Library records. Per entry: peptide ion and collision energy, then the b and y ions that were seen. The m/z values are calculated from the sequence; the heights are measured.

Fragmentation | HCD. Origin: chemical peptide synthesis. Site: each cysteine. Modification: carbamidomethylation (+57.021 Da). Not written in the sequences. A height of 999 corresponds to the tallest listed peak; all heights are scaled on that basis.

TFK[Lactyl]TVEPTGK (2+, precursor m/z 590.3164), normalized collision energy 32
```text
147.113 Th, 153 y1
204.134 Th, 216 y2
249.123 Th, 175 b2
305.182 Th, 89 y3
402.235 Th, 999 y4
449.239 Th, 309 b3
466.258 Th, 272 y8^2
531.277 Th, 251 y5
539.793 Th, 64 y9^2
550.287 Th, 60 b4
630.346 Th, 353 y6
731.393 Th, 905 y7
778.398 Th, 24 b6
931.509 Th, 692 y8
976.499 Th, 23 b8
1033.520 Th, 28 b9
1078.578 Th, 48 y9
```

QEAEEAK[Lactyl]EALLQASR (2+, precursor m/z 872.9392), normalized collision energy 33
```text
175.119 Th, 170 y1
258.108 Th, 297 b2
262.151 Th, 131 y2
329.146 Th, 230 b3
333.188 Th, 276 y3
458.188 Th, 96 b4
461.247 Th, 436 y4
494.217 Th, 25 b8^2
544.309 Th, 14 y9^2
574.331 Th, 490 y5
587.231 Th, 55 b5
658.268 Th, 42 b6
687.415 Th, 375 y6
758.452 Th, 711 y7
858.384 Th, 25 b7
887.495 Th, 999 y8
987.427 Th, 25 b8
1058.464 Th, 29 b9
1087.611 Th, 946 y9
1158.648 Th, 884 y10
1171.548 Th, 24 b10
1287.690 Th, 599 y11
1416.733 Th, 354 y12
1487.770 Th, 596 y13
1616.813 Th, 41 y14
```

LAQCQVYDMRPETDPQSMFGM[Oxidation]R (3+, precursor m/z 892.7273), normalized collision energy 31
```text
175.119 Th, 774 y1
185.128 Th, 654 b2
313.187 Th, 548 b3
329.146 Th, 374 y5^2
379.176 Th, 86 y3
473.218 Th, 189 b4
485.218 Th, 609 y8^2
526.244 Th, 290 y4
593.255 Th, 18 y10^2
706.303 Th, 57 y12^2
744.317 Th, 162 y6
784.353 Th, 97 y13^2
849.873 Th, 509 y14^2
863.408 Th, 85 b7
872.375 Th, 103 y7
907.387 Th, 392 y15^2
969.428 Th, 999 y8
988.919 Th, 788 y16^2
1038.453 Th, 533 y17^2
1102.482 Th, 206 y18^2
1592.720 Th, 36 b13
1707.746 Th, 35 b14
```

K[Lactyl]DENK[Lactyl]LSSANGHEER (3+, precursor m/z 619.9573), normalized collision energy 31
```text
175.119 Th, 999 y1
217.106 Th, 41 y3^2
285.635 Th, 26 y4^2
304.162 Th, 175 y2
316.150 Th, 214 b2
371.167 Th, 162 y6^2
380.180 Th, 79 b5^2
406.686 Th, 52 y7^2
436.722 Th, 20 b6^2
450.202 Th, 70 y8^2
493.718 Th, 64 y9^2
550.260 Th, 31 y10^2
570.263 Th, 132 y4
627.284 Th, 117 y5
650.318 Th, 69 y11^2
707.339 Th, 7 y12^2
741.327 Th, 90 y6
759.352 Th, 94 b5
771.861 Th, 39 y13^2
812.365 Th, 74 y7
829.374 Th, 27 y14^2
872.436 Th, 43 b6
899.397 Th, 116 y8
986.429 Th, 238 y9
1099.513 Th, 50 y10
```

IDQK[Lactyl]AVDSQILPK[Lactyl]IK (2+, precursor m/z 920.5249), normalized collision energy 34
```text
147.113 Th, 39 y1
229.118 Th, 49 b2
260.197 Th, 36 y2
357.177 Th, 113 b3
460.313 Th, 51 y3
557.293 Th, 136 b4
557.366 Th, 999 y4
628.330 Th, 81 b5
670.450 Th, 188 y5
727.398 Th, 57 b6
783.534 Th, 57 y6
842.425 Th, 28 b7
911.592 Th, 27 y7
998.624 Th, 117 y8
1057.516 Th, 27 b9
1113.651 Th, 224 y9
1170.600 Th, 13 b10
1212.720 Th, 169 y10
1283.757 Th, 210 y11
1483.873 Th, 44 y12
```

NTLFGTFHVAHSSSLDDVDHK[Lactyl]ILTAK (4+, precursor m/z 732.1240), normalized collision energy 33
```text
147.113 Th, 493 y1
216.098 Th, 909 b2
218.150 Th, 251 y2
319.198 Th, 394 y3
329.182 Th, 259 b3
432.282 Th, 279 y4
441.774 Th, 212 y7^2
499.287 Th, 135 y8^2
545.366 Th, 164 y5
548.822 Th, 92 y9^2
606.335 Th, 195 y10^2
613.309 Th, 160 b11^2
613.315 Th, 160 y16^3
663.849 Th, 154 y11^2
715.703 Th, 229 y19^3
720.391 Th, 132 y12^2
745.482 Th, 238 y6
764.725 Th, 244 y20^3
798.408 Th, 217 y21^3
807.423 Th, 167 y14^2
817.415 Th, 518 y22^3
850.939 Th, 157 y15^2
866.438 Th, 999 y23^3
869.766 Th, 76 b23^3
882.541 Th, 329 y7
904.133 Th, 186 y24^3
919.468 Th, 235 y16^2
954.987 Th, 527 y17^2
997.568 Th, 175 y8
1004.521 Th, 221 y18^2
1073.050 Th, 193 y19^2
1096.636 Th, 134 y9
1211.663 Th, 93 y10
1326.690 Th, 178 y11
```

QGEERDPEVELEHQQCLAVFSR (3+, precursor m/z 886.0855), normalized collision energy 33
```text
175.119 Th, 999 y1
409.219 Th, 218 y3
508.288 Th, 203 y4
579.325 Th, 202 y5
623.311 Th, 427 y10^2
715.301 Th, 220 b6
744.375 Th, 358 y12^2
774.850 Th, 179 b13^2
808.896 Th, 454 y13^2
812.353 Th, 221 b7
852.440 Th, 346 y7
941.396 Th, 164 b8
980.498 Th, 546 y8
1108.557 Th, 591 y9
1169.507 Th, 360 b10
1245.616 Th, 417 y10
1411.634 Th, 458 b12
```

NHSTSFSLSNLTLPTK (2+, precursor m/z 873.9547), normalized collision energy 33
```text
147.113 Th, 206 y1
248.160 Th, 148 y2
252.109 Th, 999 b2
339.141 Th, 126 b3
345.213 Th, 988 y3
458.297 Th, 145 y4
559.345 Th, 114 y5
761.321 Th, 68 b7
816.933 Th, 62 y15^2
986.588 Th, 59 y9
1073.620 Th, 104 y10
1075.480 Th, 51 b10
1188.564 Th, 58 b11
1220.688 Th, 120 y11
1289.612 Th, 50 b12
1307.721 Th, 89 y12
1408.768 Th, 146 y13
1495.800 Th, 276 y14
```

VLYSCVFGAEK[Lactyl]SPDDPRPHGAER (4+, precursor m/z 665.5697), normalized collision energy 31
```text
175.119 Th, 37 y1
213.160 Th, 54 b2
304.162 Th, 4 y2
375.199 Th, 6 y3
376.223 Th, 3 b3
416.202 Th, 14 y11^3
432.220 Th, 3 y4
460.246 Th, 329 y8^2
517.760 Th, 7 y9^2
575.273 Th, 12 y10^2
623.800 Th, 35 y11^2
666.332 Th, 999 y6
667.316 Th, 48 y12^2
762.360 Th, 1 b20^3
767.374 Th, 31 y13^2
816.373 Th, 3 y21^3
822.433 Th, 7 y7
831.895 Th, 10 y14^2
867.414 Th, 12 y15^2
870.893 Th, 1 b15^2
895.924 Th, 22 y16^2
919.486 Th, 29 y8
926.444 Th, 14 b8
969.459 Th, 41 y17^2
1018.993 Th, 5 y18^2
1034.513 Th, 3 y9
```

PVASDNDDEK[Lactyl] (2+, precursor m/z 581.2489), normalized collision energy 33
```text
197.128 Th, 120 b2
268.166 Th, 739 b3
355.198 Th, 999 b4
470.225 Th, 155 b5
```

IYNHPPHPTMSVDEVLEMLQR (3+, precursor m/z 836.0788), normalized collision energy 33
```text
175.119 Th, 999 y1
277.155 Th, 269 b2
430.214 Th, 169 b7^2
528.257 Th, 325 b4
529.264 Th, 323 b9^2
547.302 Th, 453 y4
638.301 Th, 120 b11^2
676.345 Th, 511 y5
745.348 Th, 287 b13^2
789.429 Th, 584 y6
809.870 Th, 219 b14^2
859.404 Th, 660 b15^2
859.421 Th, 660 b7
888.497 Th, 438 y7
892.937 Th, 147 y15^2
980.467 Th, 281 b17^2
989.990 Th, 618 y17^2
1017.540 Th, 425 y8
1132.567 Th, 863 y9
1231.635 Th, 202 y10
1318.667 Th, 368 y11
1449.708 Th, 264 y12
```

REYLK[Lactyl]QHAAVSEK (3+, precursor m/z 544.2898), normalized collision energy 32
```text
147.113 Th, 999 y1
276.155 Th, 99 y2
286.151 Th, 59 b2
363.187 Th, 93 y3
381.711 Th, 11 b5^2
445.740 Th, 31 b6^2
514.270 Th, 516 b7^2
533.293 Th, 268 y5
549.788 Th, 567 b8^2
562.298 Th, 209 b4
585.307 Th, 439 b9^2
604.330 Th, 229 y6
634.841 Th, 210 b10^2
673.359 Th, 76 y11^2
678.357 Th, 20 b11^2
741.389 Th, 182 y7
742.878 Th, 103 b12^2
762.414 Th, 60 b5
890.473 Th, 88 b6
1027.532 Th, 8 b7
1069.564 Th, 16 y9
```

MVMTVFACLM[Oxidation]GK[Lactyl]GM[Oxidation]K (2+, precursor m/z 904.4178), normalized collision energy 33
```text
147.113 Th, 236 y1
231.116 Th, 999 b2
351.170 Th, 223 y3
362.157 Th, 200 b3
463.204 Th, 206 b4
551.286 Th, 71 y4
608.307 Th, 324 y5
755.343 Th, 78 y6
868.427 Th, 85 y7
```

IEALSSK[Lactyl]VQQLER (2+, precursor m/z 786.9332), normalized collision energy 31
```text
175.119 Th, 348 y1
243.134 Th, 831 b2
304.162 Th, 123 y2
314.171 Th, 999 b3
417.246 Th, 126 y3
427.255 Th, 74 b4
486.777 Th, 8 y7^2
514.287 Th, 17 b5
530.293 Th, 16 y8^2
545.304 Th, 168 y4
573.809 Th, 14 y9^2
630.351 Th, 4 y10^2
665.870 Th, 31 y11^2
673.363 Th, 489 y5
730.391 Th, 19 y12^2
772.431 Th, 412 y6
801.435 Th, 33 b7
900.504 Th, 5 b8
972.547 Th, 178 y7
1059.579 Th, 331 y8
1146.611 Th, 772 y9
1156.621 Th, 10 b10
1259.695 Th, 124 y10
1330.733 Th, 244 y11
1398.747 Th, 11 b12
1459.775 Th, 35 y12
```